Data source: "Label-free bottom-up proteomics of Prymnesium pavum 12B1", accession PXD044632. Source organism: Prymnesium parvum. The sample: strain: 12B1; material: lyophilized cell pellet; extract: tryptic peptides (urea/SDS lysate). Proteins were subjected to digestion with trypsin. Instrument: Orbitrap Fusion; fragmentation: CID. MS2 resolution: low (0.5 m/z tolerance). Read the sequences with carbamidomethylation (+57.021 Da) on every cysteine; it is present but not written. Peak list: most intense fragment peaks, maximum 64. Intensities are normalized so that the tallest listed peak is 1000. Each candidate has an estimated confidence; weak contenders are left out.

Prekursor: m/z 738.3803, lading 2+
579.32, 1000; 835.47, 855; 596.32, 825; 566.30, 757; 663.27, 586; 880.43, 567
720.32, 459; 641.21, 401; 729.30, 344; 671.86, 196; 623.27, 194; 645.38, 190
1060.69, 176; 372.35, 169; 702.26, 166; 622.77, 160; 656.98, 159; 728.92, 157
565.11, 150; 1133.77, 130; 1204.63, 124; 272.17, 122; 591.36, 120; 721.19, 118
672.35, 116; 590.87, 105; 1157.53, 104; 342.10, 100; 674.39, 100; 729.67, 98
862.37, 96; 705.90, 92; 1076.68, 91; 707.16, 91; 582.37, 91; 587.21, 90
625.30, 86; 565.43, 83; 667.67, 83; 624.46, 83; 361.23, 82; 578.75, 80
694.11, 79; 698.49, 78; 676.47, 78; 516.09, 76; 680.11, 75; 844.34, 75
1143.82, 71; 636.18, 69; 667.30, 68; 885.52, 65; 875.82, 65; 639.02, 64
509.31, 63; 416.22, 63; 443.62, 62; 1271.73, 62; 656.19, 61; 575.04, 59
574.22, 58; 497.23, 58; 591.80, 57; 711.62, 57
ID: GSSSPPQPAAPVQPR, high
PTMs: none | Elemental formula: C63H102N20O21 | Matched intensity: 52% | Bond coverage: 8 of 14 | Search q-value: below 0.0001 | Protein: Phosphoribosyl-AMP cyclohydrolase domain-containing protein (AB1Y20_014438, A0AB34IEB8) | Protein positions: 459-473 | Stretches of unproven order: G1-S3, P6-Q7, P8-A9, P11-V12, P14-R15
Ions assigned:
mz,ion
272.17,y2
416.22,b5
579.32,y11²⁺ or y5-NH3
596.32,y5
622.77,y12²⁺
623.27,b7-H2O
624.46,b7-H2O iso1
641.21,b7
667.30,y6
720.32,b8-H2O
721.19,b8-H2O iso1
729.30,p-H2O²⁺
835.47,y8
862.37,b10-H2O
880.43,b10
1060.69,y10
1076.68,b12
1157.53,y11
1204.63,b13